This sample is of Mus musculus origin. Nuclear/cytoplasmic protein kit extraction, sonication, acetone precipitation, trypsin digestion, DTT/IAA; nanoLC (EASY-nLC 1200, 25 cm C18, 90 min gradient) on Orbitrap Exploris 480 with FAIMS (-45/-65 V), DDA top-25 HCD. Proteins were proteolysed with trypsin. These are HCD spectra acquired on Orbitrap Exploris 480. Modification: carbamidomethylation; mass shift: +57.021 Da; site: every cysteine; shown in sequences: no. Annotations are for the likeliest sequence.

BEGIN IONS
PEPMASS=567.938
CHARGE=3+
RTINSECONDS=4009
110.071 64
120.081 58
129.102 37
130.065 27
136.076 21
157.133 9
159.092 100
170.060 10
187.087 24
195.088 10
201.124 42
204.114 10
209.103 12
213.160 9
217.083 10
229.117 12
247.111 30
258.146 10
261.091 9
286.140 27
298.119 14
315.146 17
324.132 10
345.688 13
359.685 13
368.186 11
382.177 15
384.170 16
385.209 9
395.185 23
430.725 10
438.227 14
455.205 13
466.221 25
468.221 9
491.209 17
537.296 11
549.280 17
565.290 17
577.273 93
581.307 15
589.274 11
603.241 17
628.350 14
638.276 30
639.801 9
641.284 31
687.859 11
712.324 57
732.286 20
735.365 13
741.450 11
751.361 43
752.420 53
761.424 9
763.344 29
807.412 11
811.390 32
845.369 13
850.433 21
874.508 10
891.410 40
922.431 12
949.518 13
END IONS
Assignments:
159.09,imm. W
577.27,b6
110.07,imm. H
712.32,y6
891.41,b8
811.39,y7
641.28,y5
247.11,y2
763.34,b7
466.22,int. AWAH
395.19,int. WAH
549.28,a6
384.17,y3
382.18,b7++
455.21,y4
922.43,y8-NH3
195.09,b2
324.13,b3
Suggested sequence: GHEGPVWQVAWAHPM - 0.99
Calculated mass: 1700.7882 Da | Share of listed intensity explained: 43% | Cleavages seen: 10 of 14 | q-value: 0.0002 | Protein match: Protein SEC13 homolog (Sec13, Q9D1M0) | Position in protein: 55-69 | Organism: Mus musculus | Observed mass: 1700.792 Da | Termini: one end was not made by the enzyme | Order not shown by the fragments: G1-H2, G4-V6, P14-M15